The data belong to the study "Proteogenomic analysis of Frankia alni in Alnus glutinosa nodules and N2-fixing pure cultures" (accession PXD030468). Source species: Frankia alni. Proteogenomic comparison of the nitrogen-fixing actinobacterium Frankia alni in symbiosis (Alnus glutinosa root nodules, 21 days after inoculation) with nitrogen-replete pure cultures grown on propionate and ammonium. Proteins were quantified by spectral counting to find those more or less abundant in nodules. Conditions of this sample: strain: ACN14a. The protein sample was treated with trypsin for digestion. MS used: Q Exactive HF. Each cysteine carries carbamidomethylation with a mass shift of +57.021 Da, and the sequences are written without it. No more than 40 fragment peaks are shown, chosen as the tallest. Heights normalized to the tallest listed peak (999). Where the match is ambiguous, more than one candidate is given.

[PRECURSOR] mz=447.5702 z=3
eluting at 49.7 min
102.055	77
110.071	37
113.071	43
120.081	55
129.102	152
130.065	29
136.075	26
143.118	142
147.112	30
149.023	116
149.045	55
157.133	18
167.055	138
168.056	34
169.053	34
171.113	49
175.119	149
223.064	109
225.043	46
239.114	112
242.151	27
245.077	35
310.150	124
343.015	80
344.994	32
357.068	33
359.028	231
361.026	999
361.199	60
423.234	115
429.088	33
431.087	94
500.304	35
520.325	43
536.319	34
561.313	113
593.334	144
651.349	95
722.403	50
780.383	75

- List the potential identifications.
  1) THALLDELSWR | confident, 99%

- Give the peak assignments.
  102.055: imm(E), 110.071: imm(H), 175.119: y1, 239.114: b2, 310.150: b3, 361.199: y2, 423.234: b4, 536.319: b5, 561.313: y4, 651.349: b6, 780.383: b7

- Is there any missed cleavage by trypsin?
  Zero missed sites.

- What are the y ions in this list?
  y1, y2 and y4.